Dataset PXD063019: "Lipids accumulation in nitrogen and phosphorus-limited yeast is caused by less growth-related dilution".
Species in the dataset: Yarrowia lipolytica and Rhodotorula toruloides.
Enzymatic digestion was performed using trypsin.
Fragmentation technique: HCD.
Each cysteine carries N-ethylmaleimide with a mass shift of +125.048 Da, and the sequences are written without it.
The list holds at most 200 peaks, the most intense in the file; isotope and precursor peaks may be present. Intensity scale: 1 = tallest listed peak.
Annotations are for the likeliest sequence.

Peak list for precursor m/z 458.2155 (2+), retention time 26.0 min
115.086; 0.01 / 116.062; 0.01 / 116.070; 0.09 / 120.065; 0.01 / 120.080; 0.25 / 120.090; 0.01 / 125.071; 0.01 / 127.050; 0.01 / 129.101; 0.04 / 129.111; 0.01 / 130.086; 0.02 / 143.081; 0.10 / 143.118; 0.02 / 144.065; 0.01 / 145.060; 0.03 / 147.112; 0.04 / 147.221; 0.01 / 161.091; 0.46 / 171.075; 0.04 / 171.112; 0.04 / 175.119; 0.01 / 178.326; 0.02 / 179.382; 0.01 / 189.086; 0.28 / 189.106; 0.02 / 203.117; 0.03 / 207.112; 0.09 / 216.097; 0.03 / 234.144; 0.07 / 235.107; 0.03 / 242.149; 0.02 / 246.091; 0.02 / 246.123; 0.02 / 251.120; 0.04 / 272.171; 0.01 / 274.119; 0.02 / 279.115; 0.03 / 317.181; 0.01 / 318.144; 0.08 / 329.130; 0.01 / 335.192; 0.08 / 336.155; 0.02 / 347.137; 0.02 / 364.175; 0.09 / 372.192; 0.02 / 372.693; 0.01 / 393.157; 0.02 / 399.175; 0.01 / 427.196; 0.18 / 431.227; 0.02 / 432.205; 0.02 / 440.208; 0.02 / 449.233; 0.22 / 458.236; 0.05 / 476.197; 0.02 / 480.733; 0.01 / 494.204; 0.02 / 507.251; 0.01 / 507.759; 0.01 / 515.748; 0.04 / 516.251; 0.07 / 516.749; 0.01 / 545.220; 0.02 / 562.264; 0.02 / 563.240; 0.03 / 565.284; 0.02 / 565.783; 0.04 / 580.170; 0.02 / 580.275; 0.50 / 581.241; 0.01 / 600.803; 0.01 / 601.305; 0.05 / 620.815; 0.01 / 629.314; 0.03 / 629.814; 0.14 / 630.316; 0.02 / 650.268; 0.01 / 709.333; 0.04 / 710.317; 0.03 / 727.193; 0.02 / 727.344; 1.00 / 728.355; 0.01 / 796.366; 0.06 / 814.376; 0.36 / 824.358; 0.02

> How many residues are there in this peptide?
8 residues long.

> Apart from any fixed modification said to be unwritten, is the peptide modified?
No reportable modification.

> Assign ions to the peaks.
147.112: y1+ +K; 234.144: y2+ +S; 335.192: y3+ +T; 449.233: y4+ +N; 580.275: y5+ +M; 727.344: y6+ +F; 364.175: y6++; 814.376: y7+ +S; 189.086: b2+ +TS; 336.155: b3+ +F; 581.241: b5+ +MN; 129.101: y1-H2O+; 130.086: y1-NH3+; 317.181: y3-H2O+; 431.227: y4-H2O+; 432.205: y4-NH3+; 562.264: y5-H2O+; 709.333: y6-H2O+; 710.317: y6-NH3+; 796.366: y7-H2O+; 399.175: y7-NH3++; 171.075: b2-H2O+; 318.144: b3-H2O+; 161.091: a2+; 207.112: internal SF-CO; 216.097: internal NT; 235.107: internal SF; 246.091: internal MN; 251.120: internal FM-CO; 279.115: internal FM; 329.130: internal MNT-H2O; 347.137: internal MNT; 393.157: internal FMN; 494.204: internal FMNT; 120.080: imm(F)

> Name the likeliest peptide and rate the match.
TSFMNTSK
Estimated confidence: firm

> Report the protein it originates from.
RAS small monomeric GTPase Rab6 (Rt10032_c08g3525, A0A511KGL5, Rhodotorula toruloides), residues 186 to 193 (shared; other genes: 2).